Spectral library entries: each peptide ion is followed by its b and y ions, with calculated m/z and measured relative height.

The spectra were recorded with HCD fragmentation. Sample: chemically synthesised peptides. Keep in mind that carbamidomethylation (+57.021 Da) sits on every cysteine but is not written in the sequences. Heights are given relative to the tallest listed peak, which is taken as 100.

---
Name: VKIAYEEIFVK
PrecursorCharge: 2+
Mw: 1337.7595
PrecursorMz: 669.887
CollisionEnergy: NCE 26
peakList:
- mz: 147.113
  intensity: 7
  label: "y1"
- mz: 228.171
  intensity: 45
  label: "b2"
- mz: 246.181
  intensity: 4
  label: "y2"
- mz: 341.255
  intensity: 20
  label: "b3"
- mz: 393.250
  intensity: 7
  label: "y3"
- mz: 412.292
  intensity: 6
  label: "b4"
- mz: 506.334
  intensity: 6
  label: "y4"
- mz: 556.305
  intensity: 1
  label: "y9^2+"
- mz: 575.355
  intensity: 3
  label: "b5"
- mz: 620.353
  intensity: 32
  label: "y10^2+"
- mz: 635.376
  intensity: 4
  label: "y5"
- mz: 704.398
  intensity: 2
  label: "b6"
- mz: 764.419
  intensity: 12
  label: "y6"
- mz: 833.440
  intensity: 3
  label: "b7"
- mz: 927.482
  intensity: 30
  label: "y7"
- mz: 946.524
  intensity: 4
  label: "b8"
- mz: 998.519
  intensity: 63
  label: "y8"
- mz: 1093.593
  intensity: 5
  label: "b9"
- mz: 1111.603
  intensity: 100
  label: "y9"
- mz: 1192.661
  intensity: 5
  label: "b10"

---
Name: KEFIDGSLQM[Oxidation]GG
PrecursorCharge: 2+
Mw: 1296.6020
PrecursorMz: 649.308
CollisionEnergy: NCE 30
peakList:
- mz: 133.061
  intensity: 11
  label: "y2"
- mz: 258.145
  intensity: 15
  label: "b2"
- mz: 280.096
  intensity: 100
  label: "y3"
- mz: 389.193
  intensity: 5
  label: "b7^2+"
- mz: 405.213
  intensity: 16
  label: "b3"
- mz: 408.155
  intensity: 19
  label: "y4"
- mz: 445.735
  intensity: 4
  label: "b8^2+"
- mz: 509.764
  intensity: 10
  label: "b9^2+"
- mz: 518.297
  intensity: 28
  label: "b4"
- mz: 521.239
  intensity: 4
  label: "y5"
- mz: 583.282
  intensity: 19
  label: "b10^2+"
- mz: 633.324
  intensity: 23
  label: "b5"
- mz: 665.292
  intensity: 3
  label: "y7"
- mz: 690.346
  intensity: 6
  label: "b6"
- mz: 777.378
  intensity: 41
  label: "b7"
- mz: 780.319
  intensity: 5
  label: "y8"
- mz: 890.462
  intensity: 43
  label: "b8"
- mz: 893.403
  intensity: 3
  label: "y9"
- mz: 1018.520
  intensity: 57
  label: "b9"
- mz: 1165.556
  intensity: 2
  label: "b10"

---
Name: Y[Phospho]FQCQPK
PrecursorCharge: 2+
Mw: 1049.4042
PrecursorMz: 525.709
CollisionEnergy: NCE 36
peakList:
- mz: 147.113
  intensity: 16
  label: "y1"
- mz: 244.166
  intensity: 100
  label: "y2"
- mz: 330.660
  intensity: 1
  label: "y5^2+"
- mz: 372.224
  intensity: 7
  label: "y3"
- mz: 391.105
  intensity: 16
  label: "b2"
- mz: 404.195
  intensity: 3
  label: "y6^2+"
- mz: 519.164
  intensity: 11
  label: "b3"
- mz: 532.255
  intensity: 45
  label: "y4"
- mz: 660.313
  intensity: 39
  label: "y5"
- mz: 679.195
  intensity: 2
  label: "b4"
- mz: 807.382
  intensity: 14
  label: "y6"

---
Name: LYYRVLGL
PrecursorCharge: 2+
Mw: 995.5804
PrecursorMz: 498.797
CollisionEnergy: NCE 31
peakList:
- mz: 132.102
  intensity: 15
  label: "y1"
- mz: 189.123
  intensity: 22
  label: "y2"
- mz: 277.155
  intensity: 10
  label: "b2"
- mz: 302.207
  intensity: 3
  label: "y3"
- mz: 348.197
  intensity: 1
  label: "b5^2+"
- mz: 442.255
  intensity: 3
  label: "y7^2+"
- mz: 557.377
  intensity: 9
  label: "y5"
- mz: 596.319
  intensity: 7
  label: "b4"
- mz: 695.388
  intensity: 13
  label: "b5"
- mz: 720.440
  intensity: 100
  label: "y6"
- mz: 808.472
  intensity: 16
  label: "b6"
- mz: 865.493
  intensity: 12
  label: "b7"
- mz: 883.504
  intensity: 43
  label: "y7"

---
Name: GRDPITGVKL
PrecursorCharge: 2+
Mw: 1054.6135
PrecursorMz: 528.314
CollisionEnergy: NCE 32
peakList:
- mz: 214.130
  intensity: 2
  label: "b2"
- mz: 260.197
  intensity: 38
  label: "y2"
- mz: 320.674
  intensity: 1
  label: "b6^2+"
- mz: 329.157
  intensity: 17
  label: "b3"
- mz: 349.185
  intensity: 3
  label: "b7^2+"
- mz: 359.265
  intensity: 2
  label: "y3"
- mz: 398.719
  intensity: 1
  label: "b8^2+"
- mz: 416.287
  intensity: 3
  label: "y4"
- mz: 462.767
  intensity: 1
  label: "b9^2+"
- mz: 517.334
  intensity: 4
  label: "y5"
- mz: 539.294
  intensity: 10
  label: "b5"
- mz: 640.341
  intensity: 8
  label: "b6"
- mz: 697.363
  intensity: 47
  label: "b7"
- mz: 727.471
  intensity: 7
  label: "y7"
- mz: 796.431
  intensity: 100
  label: "b8"
- mz: 924.526
  intensity: 3
  label: "b9"

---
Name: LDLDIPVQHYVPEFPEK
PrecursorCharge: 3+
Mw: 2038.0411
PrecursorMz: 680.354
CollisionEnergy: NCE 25
peakList:
- mz: 147.113
  intensity: 1
  label: "y1"
- mz: 229.118
  intensity: 38
  label: "b2"
- mz: 342.202
  intensity: 8
  label: "b3"
- mz: 373.208
  intensity: 9
  label: "y3"
- mz: 373.690
  intensity: 2
  label: "y6^2+"
- mz: 457.229
  intensity: 23
  label: "b4"
- mz: 520.277
  intensity: 6
  label: "y4"
- mz: 570.313
  intensity: 6
  label: "b5"
- mz: 573.285
  intensity: 2
  label: "y9^2+"
- mz: 637.314
  intensity: 2
  label: "y10^2+"
- mz: 686.848
  intensity: 2
  label: "y11^2+"
- mz: 735.375
  intensity: 100
  label: "y12^2+"
- mz: 746.372
  intensity: 17
  label: "y6"
- mz: 791.917
  intensity: 33
  label: "y13^2+"
- mz: 845.440
  intensity: 3
  label: "y7"
- mz: 849.430
  intensity: 32
  label: "y14^2+"
- mz: 905.972
  intensity: 39
  label: "y15^2+"
- mz: 963.486
  intensity: 21
  label: "y16^2+"
- mz: 1008.504
  intensity: 3
  label: "y8"
- mz: 1145.563
  intensity: 3
  label: "y9"
- mz: 1469.742
  intensity: 2
  label: "y12"

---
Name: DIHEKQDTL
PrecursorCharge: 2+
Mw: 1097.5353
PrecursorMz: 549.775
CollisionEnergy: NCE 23
peakList:
- mz: 132.102
  intensity: 4
  label: "y1"
- mz: 229.118
  intensity: 3
  label: "b2"
- mz: 233.150
  intensity: 13
  label: "y2"
- mz: 348.177
  intensity: 3
  label: "y3"
- mz: 366.177
  intensity: 21
  label: "b3"
- mz: 433.704
  intensity: 8
  label: "b7^2+"
- mz: 435.719
  intensity: 100
  label: "y7^2+"
- mz: 476.235
  intensity: 2
  label: "y4"
- mz: 484.228
  intensity: 56
  label: "b8^2+"
- mz: 492.261
  intensity: 25
  label: "y8^2+"
- mz: 495.220
  intensity: 7
  label: "b4"
- mz: 604.330
  intensity: 8
  label: "y5"
- mz: 623.315
  intensity: 3
  label: "b5"
- mz: 733.373
  intensity: 23
  label: "y6"
- mz: 751.373
  intensity: 6
  label: "b6"
- mz: 866.400
  intensity: 13
  label: "b7"
- mz: 870.432
  intensity: 14
  label: "y7"
- mz: 967.448
  intensity: 5
  label: "b8"

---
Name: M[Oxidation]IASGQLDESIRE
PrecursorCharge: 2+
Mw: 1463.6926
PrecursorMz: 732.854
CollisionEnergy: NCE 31
peakList:
- mz: 148.060
  intensity: 7
  label: "y1"
- mz: 261.127
  intensity: 66
  label: "b2"
- mz: 304.162
  intensity: 11
  label: "y2"
- mz: 332.164
  intensity: 60
  label: "b3"
- mz: 417.246
  intensity: 4
  label: "y3"
- mz: 419.196
  intensity: 8
  label: "b4"
- mz: 476.217
  intensity: 3
  label: "b5"
- mz: 504.278
  intensity: 15
  label: "y4"
- mz: 602.794
  intensity: 4
  label: "y11^2+"
- mz: 604.276
  intensity: 4
  label: "b6"
- mz: 633.320
  intensity: 20
  label: "y5"
- mz: 659.327
  intensity: 3
  label: "b12^2+"
- mz: 748.347
  intensity: 28
  label: "y6"
- mz: 861.431
  intensity: 31
  label: "y7"
- mz: 989.490
  intensity: 11
  label: "y8"
- mz: 1046.511
  intensity: 38
  label: "y9"
- mz: 1133.543
  intensity: 80
  label: "y10"
- mz: 1204.580
  intensity: 100
  label: "y11"
- mz: 1317.647
  intensity: 4
  label: "b12"

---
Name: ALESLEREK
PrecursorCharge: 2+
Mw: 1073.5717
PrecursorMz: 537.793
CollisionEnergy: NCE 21
peakList:
- mz: 147.113
  intensity: 15
  label: "y1"
- mz: 185.128
  intensity: 57
  label: "b2"
- mz: 314.171
  intensity: 16
  label: "b3"
- mz: 381.211
  intensity: 6
  label: "y6^2+"
- mz: 401.203
  intensity: 7
  label: "b4"
- mz: 432.257
  intensity: 29
  label: "y3"
- mz: 445.733
  intensity: 100
  label: "y7^2+"
- mz: 502.275
  intensity: 22
  label: "y8^2+"
- mz: 514.287
  intensity: 6
  label: "b5"
- mz: 561.299
  intensity: 20
  label: "y4"
- mz: 643.330
  intensity: 7
  label: "b6"
- mz: 674.383
  intensity: 9
  label: "y5"
- mz: 761.415
  intensity: 62
  label: "y6"
- mz: 890.458
  intensity: 66
  label: "y7"
- mz: 928.473
  intensity: 29
  label: "b8"

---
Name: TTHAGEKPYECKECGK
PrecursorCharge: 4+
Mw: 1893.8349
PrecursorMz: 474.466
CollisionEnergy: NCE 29
peakList:
- mz: 147.113
  intensity: 4
  label: "y1"
- mz: 203.103
  intensity: 14
  label: "b2"
- mz: 204.134
  intensity: 5
  label: "y2"
- mz: 311.155
  intensity: 2
  label: "y5^2+"
- mz: 340.162
  intensity: 11
  label: "b3"
- mz: 363.182
  intensity: 3
  label: "b7^2+"
- mz: 364.165
  intensity: 10
  label: "y3"
- mz: 390.835
  intensity: 44
  label: "y9^3+"
- mz: 391.170
  intensity: 51
  label: "y6^2+"
- mz: 411.199
  intensity: 6
  label: "b4"
- mz: 411.709
  intensity: 2
  label: "b8^2+"
- mz: 433.534
  intensity: 4
  label: "y10^3+"
- mz: 455.691
  intensity: 2
  label: "y7^2+"
- mz: 468.220
  intensity: 7
  label: "b5"
- mz: 493.208
  intensity: 15
  label: "y4"
- mz: 495.555
  intensity: 7
  label: "y12^3+"
- mz: 519.234
  intensity: 31
  label: "y13^3+"
- mz: 537.223
  intensity: 20
  label: "y8^2+"
- mz: 557.762
  intensity: 6
  label: "b10^2+"
- mz: 564.920
  intensity: 100
  label: "y14^3+"
- mz: 583.584
  intensity: 2
  label: "b15^3+"
- mz: 585.750
  intensity: 75
  label: "y9^2+"
- mz: 597.263
  intensity: 16
  label: "b6"
- mz: 598.603
  intensity: 22
  label: "y15^3+"
- mz: 621.302
  intensity: 6
  label: "y5"
- mz: 637.777
  intensity: 2
  label: "b11^2+"
- mz: 649.797
  intensity: 4
  label: "y10^2+"
- mz: 714.318
  intensity: 3
  label: "y11^2+"
- mz: 725.358
  intensity: 5
  label: "b7"
- mz: 742.829
  intensity: 10
  label: "y12^2+"
- mz: 778.348
  intensity: 16
  label: "y13^2+"
- mz: 781.333
  intensity: 8
  label: "y6"
- mz: 910.376
  intensity: 8
  label: "y7"
- mz: 1073.439
  intensity: 4
  label: "y8"
- mz: 1170.492
  intensity: 4
  label: "y9"